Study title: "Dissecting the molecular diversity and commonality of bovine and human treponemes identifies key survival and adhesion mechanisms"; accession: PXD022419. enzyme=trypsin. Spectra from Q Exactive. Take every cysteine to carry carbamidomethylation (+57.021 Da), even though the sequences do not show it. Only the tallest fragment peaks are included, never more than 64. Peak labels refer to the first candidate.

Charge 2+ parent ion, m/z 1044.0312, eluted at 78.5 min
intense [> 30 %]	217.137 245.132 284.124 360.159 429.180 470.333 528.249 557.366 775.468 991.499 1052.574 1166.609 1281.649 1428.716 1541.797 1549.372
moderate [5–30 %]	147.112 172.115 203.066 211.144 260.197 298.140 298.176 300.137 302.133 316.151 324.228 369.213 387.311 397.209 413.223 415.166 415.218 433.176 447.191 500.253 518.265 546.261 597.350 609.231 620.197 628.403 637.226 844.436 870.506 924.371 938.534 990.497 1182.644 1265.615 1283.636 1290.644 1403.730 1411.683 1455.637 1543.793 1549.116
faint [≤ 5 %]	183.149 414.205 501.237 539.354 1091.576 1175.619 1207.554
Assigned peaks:
  147.11 y1
  260.20 y2
  470.33 y4
  557.37 y5
  628.40 y6
  775.47 y7
  938.53 y8
  1052.57 y9
  1166.61 y10
  1281.65 y11
  1428.72 y12
  1541.80 y13
  245.13 b2
  360.16 b3
  447.19 b4
  546.26 b5
  539.35 y5-H2O
  1411.68 y12-NH3
  429.18 b4-H2O
  528.25 b5-H2O
  217.14 a2
  518.27 a5
  183.15 PL-CO internal
  203.07 DS internal
  211.14 PL internal
  284.12 DSV-H2O internal
  298.14 LDS-H2O internal
  298.18 SPL internal
  302.13 DSV internal
  316.15 LDS internal
  324.23 PLI internal
  369.21 ASPL internal
  415.22 LDSV internal
Candidate: MLDSVIFN[+0.9840]NNYFASPLIK (prob. 80%); or MLDSVIFNN[+0.9840]NYFASPLIK (prob. 20%)
Precursor neutral mass: 2086.048 Da